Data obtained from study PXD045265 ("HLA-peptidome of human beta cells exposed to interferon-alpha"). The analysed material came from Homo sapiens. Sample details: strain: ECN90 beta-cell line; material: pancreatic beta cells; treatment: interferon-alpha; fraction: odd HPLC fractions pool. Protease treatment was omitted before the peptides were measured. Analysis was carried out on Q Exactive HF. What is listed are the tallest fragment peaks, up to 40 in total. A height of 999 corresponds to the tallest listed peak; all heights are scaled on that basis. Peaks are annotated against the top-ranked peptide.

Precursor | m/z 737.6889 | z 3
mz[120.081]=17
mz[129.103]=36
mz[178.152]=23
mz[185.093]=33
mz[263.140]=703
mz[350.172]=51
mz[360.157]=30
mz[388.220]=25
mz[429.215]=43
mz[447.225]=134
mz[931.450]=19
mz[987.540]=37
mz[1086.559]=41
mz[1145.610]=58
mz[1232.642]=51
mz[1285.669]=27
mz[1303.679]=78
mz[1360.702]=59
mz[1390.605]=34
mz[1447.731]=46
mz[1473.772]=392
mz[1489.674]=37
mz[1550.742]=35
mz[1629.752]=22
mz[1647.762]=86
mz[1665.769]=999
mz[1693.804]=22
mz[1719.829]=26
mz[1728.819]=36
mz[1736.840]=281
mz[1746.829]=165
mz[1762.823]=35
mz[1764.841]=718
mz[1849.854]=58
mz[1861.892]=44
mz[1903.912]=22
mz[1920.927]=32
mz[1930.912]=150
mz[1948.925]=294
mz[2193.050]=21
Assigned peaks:
120.081 → imm. F
185.093 → int PS
263.140 → y2
350.172 → y3
429.215 → y4-H2O
447.225 → y4
931.450 → b18++
987.540 → b8
1145.610 → b10
1232.642 → b11
1285.669 → b12-H2O
1303.679 → b12
1360.702 → b13
1447.731 → b14
1550.742 → b15
1647.762 → b16-H2O
1665.769 → b16
1736.840 → a17
1746.829 → b17-H2O
1764.841 → b17
1861.892 → b18
1920.927 → a19
1930.912 → b19-H2O
1948.925 → b19
Sequences that fit:
1) FKQQERVASASAGSCDVPSPF, 0.98
Mods: none; Formula: C95H147N27O32S; Calculated monoisotopic mass: 2210.0426 Da; From protein: Drebrin (DBN1, Q16643); Species: Homo sapiens; Neutral mass: 2210.045 Da; Stretches of unproven order: F1-A8, S9-A10, P20-F21